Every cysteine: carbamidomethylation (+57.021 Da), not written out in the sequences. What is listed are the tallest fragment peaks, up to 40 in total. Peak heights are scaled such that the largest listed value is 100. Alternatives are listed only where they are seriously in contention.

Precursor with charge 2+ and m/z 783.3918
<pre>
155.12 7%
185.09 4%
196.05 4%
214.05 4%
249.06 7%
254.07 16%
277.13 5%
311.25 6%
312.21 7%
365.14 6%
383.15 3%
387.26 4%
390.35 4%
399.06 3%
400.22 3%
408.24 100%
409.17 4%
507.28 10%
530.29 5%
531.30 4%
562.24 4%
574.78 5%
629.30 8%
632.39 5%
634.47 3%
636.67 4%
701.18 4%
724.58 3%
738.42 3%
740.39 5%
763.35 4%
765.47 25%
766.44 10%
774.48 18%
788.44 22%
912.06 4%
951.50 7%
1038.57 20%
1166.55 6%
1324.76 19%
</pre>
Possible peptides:
* QLSAQSYGVTSSTAR[Label:13C(6)15N(4)] - secure
Elemental formula: C58[13C]6H106N16[15N]4O25
Mass error: -1.9 ppm
Matched intensity: 35%
Cleavages seen: 8 of 14
Source protein: Nuclear pore complex protein Nup153 (NUP153, P49790)
Position in protein: 295-309
Observed mass: 1564.769 Da
Fragment matches: 185.09 -> y1, 214.05 -> a2, 311.25 -> b3-H2O, 312.21 -> b3-NH3, 383.15 -> b4-NH3, 400.22 -> b4, 531.30 -> y5, 574.78 -> y11-H2O²⁺, 632.39 -> y6, 774.48 -> parent-H2O²⁺, 788.44 -> y8, 951.50 -> y9, 1038.57 -> y10, 1166.55 -> y11, 1324.76 -> y13

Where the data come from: The analysed material came from Homo sapiens. Sample details: strain: HEK293 Flp-In T-REx; material: whole cell lysate; medium: SILAC DMEM high glucose with 10% dialyzed FBS; time: 72 h after siRNA transfection; silac mix: TRABD siRNA versus non-targeting siRNA. The protease used was trypsin. The peptide ions were fragmented by HCD; the mass spectrometer was Orbitrap Ascend. Fragment tolerance: 0.5 m/z.